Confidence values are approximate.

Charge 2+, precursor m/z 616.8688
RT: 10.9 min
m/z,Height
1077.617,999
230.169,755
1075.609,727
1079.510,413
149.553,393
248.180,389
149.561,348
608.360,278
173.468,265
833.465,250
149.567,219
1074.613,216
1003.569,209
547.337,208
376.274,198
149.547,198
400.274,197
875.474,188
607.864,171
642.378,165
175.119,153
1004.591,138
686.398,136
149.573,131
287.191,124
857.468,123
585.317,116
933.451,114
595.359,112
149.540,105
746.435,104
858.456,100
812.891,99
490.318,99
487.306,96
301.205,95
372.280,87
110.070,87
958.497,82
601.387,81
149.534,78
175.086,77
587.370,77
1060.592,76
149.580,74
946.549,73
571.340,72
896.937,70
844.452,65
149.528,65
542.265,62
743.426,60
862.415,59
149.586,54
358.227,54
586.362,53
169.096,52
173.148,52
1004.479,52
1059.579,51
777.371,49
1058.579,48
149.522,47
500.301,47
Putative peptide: (tmt)-GLSQAGNK(tmt) - near certain
Molecular formula: C47[13C]8H95N13[15N]2O16
Calculated monoisotopic mass: 1231.7290 Da
Error: -4.8 ppm
Backbone bonds with an ion: 6 of 7
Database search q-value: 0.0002
From protein: SAP domain-containing protein (CTHT_0034470, G0S6C9)
Residues: 21-28
Order not shown by the fragments: Q4-A5
Annotated peaks: 230.169: intact tag | 287.191: b1 | 372.280: a2 | 376.274: y1 | 400.274: b2 | 487.306: b3 | 490.318: y2 | 547.337: y3 | 607.864: precursor-18^2 | 608.360: precursor-17^2 | 686.398: b5 | 743.426: b6 | 746.435: y5 | 833.465: y6 | 857.468: b7 | 946.549: y7

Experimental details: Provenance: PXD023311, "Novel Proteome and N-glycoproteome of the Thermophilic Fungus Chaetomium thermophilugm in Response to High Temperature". Sample source (organism): Thermochaetoides thermophila. Conditions of this sample: strain: CGMCC 3.17990; material: mycelium; medium: CCM medium; time: 3 days growth; temperature: 30, 50 and 55 °C mixed in one TMT set; fraction: 14. enzyme=trypsin. Instrument: Q Exactive Plus (fragmentation by HCD).